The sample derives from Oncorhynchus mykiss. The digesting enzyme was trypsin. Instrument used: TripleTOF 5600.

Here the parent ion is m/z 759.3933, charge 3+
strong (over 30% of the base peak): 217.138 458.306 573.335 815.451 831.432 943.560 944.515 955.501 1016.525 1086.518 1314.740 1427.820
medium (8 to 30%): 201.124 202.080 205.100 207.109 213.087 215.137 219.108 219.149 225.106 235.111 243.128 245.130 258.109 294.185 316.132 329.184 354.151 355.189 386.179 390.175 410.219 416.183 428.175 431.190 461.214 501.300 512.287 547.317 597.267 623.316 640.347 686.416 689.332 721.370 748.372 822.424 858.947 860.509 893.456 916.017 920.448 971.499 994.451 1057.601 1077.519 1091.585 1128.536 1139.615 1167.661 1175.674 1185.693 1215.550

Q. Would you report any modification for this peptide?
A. None to report.

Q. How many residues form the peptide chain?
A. Its length is 20 residues.

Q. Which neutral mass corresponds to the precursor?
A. Computed: 2275.158 Da. Method: (m/z − 1.00728) × 3.

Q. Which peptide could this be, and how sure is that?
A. MLSNNMASIEELKEIDIAVR 99%

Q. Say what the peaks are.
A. a2 (217.138), b2 (245.130), y4 (458.306), y5 (573.335), y6 (686.416), y7 (815.451), y15++ (858.947), y8 (943.560), y18++ (1016.525), y10-H2O (1167.661), y10 (1185.693), y11 (1314.740), y12 (1427.820)

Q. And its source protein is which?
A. Pyruvate dehydrogenase E1 component subunit alpha (LOC110534083, A0A8C7WIF9), residues 631 to 650; the same sequence is also encoded elsewhere (other genes: 11).